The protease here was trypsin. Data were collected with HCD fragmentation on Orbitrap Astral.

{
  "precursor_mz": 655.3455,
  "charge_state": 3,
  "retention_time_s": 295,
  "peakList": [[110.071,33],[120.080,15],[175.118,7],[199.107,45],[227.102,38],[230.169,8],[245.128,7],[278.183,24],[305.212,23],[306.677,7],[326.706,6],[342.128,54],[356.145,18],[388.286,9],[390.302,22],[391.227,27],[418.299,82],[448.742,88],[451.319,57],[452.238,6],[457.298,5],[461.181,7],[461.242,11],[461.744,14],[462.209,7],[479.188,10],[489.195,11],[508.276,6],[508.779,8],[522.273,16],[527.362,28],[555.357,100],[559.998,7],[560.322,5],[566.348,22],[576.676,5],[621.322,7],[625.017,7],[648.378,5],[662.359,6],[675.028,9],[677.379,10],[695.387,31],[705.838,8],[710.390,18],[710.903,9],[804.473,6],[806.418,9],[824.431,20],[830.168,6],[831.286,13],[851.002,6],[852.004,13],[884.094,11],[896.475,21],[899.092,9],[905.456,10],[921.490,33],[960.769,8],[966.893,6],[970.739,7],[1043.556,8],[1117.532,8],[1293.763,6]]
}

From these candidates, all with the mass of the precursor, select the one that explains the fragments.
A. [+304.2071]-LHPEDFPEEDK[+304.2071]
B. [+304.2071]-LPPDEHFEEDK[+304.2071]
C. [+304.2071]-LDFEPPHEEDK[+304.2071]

A, namely [+304.2071]-LHPEDFPEEDK[+304.2071]. Matches among the b and y ions: 15 for A, 5 for B and 5 for C.

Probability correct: 99%
Fragment ions:
  451.319 y1 +K[+304.2071]
  566.348 y2 +D
  695.387 y3 +E
  824.431 y4 +E
  921.490 y5 +P
  461.242 y5^2+
  418.299 b1 +[+304.2071]-L
  555.357 b2 +H
  278.183 b2^2+
  326.706 b3^2+ +P
  391.227 b4^2+ +E
  896.475 b5 +D
  448.742 b5^2+
  1043.556 b6 +F
  522.273 b6^2+
  677.379 y3-H2O
  806.418 y4-H2O
  452.238 y5-H2O^2+
  390.302 a1
  527.362 a2
  199.107 internal-PE-CO
  227.102 internal-PE
  245.128 internal-FP
  342.128 internal-PED
  356.145 internal-PEE
  479.188 internal-HPED
  489.195 internal-PEDF
  110.071 immonium H
  120.080 immonium F
  305.212 intact tag